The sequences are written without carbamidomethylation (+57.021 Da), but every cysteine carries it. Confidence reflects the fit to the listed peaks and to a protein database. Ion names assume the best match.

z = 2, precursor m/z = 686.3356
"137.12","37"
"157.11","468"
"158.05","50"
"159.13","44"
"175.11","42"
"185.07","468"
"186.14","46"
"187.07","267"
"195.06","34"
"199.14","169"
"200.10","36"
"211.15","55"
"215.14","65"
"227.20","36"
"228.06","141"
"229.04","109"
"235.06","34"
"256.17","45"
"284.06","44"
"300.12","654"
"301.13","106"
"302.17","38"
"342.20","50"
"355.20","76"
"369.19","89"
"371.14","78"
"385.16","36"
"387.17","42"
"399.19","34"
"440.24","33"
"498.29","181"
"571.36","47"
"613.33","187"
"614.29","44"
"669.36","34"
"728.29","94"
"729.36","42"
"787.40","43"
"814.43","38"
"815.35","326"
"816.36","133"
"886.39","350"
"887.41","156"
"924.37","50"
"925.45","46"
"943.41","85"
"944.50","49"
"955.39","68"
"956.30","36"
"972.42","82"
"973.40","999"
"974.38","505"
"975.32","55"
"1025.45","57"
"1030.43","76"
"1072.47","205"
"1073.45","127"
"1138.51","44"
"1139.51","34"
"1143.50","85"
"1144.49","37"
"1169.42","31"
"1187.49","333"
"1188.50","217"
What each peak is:
* 157.11 = a(2)
* 185.07 = y(1) or b(2)
* 256.17 = y(2)
* 300.12 = b(3)
* 369.19 = y(3)
* 371.14 = a(4)
* 399.19 = b(4)
* 498.29 = y(4)
* 613.33 = y(5)
* 614.29 = y(5) 13C
* 728.29 = y(6)
* 729.36 = y(6) 13C
* 815.35 = y(7)
* 816.36 = y(7) 13C
* 886.39 = y(8)
* 887.41 = y(8) 13C
* 955.39 = y(9)-H2O
* 973.40 = y(9)
* 974.38 = y(9) 13C
* 1072.47 = y(10)
* 1073.45 = y(10) 13C
* 1187.49 = y(11)
* 1188.50 = y(11) 13C
Suggested sequence: ALDVSASDDEIAR(+10.01) [99%]
Mods: a heavy SILAC label on R13 | Precursor mass error: +1.0 ppm | Intensity explained: 70% | Protein match: Acylamino-acid-releasing enzyme (APEH, P13798) | Location: 181-193 | Observed mass: 1370.657 Da | Order not shown by the fragments: A1-L2, A12-R13

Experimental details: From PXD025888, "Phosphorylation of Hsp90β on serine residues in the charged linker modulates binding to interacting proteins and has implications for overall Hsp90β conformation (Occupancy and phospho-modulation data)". Taxon: Homo sapiens. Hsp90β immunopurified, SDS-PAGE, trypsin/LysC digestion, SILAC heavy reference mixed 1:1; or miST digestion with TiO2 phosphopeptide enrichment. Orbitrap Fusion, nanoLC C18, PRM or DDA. The experiment used Orbitrap Fusion as its mass spectrometer. The fragment scans are low resolution (about ±0.5 m/z).